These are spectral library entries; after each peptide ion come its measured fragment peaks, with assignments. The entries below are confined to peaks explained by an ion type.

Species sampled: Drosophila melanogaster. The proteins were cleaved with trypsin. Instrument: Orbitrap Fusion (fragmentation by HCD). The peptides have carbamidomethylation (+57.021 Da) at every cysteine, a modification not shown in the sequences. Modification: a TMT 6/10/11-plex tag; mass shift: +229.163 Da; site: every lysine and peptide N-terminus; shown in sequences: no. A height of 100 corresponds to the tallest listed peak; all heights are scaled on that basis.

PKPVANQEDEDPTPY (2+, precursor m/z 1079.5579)
171.112, int 10 <internal VA>;
181.097, int 6 <internal PT-H2O>;
199.107, int 6 <internal PT>;
230.170, int 19 <cleaved tag>;
279.133, int 100 <y_2>;
380.181, int 4 <y_3>;
597.373, int 10 <b_7²⁺>;
656.485, int 12 <a_2>;
661.893, int 7 <b_8²⁺>;
684.480, int 27 <b_2>;
710.897, int 5 <b_9-NH3²⁺>;
719.407, int 16 <b_9²⁺>;
783.931, int 6 <b_10²⁺>;
784.430, int 9 <b_10²⁺ iso1>;
832.935, int 12 <b_11-NH3²⁺>;
841.443, int 18 <b_11²⁺>;
852.608, int 7 <a_4>;
880.602, int 11 <b_4>;
1065.681, int 6 <b_6>;
1066.683, int 8 <b_6 iso1>;
1437.801, int 7 <b_9>;
1438.814, int 10 <b_9 iso1>;
1681.873, int 6 <b_11>
Match probability: 99%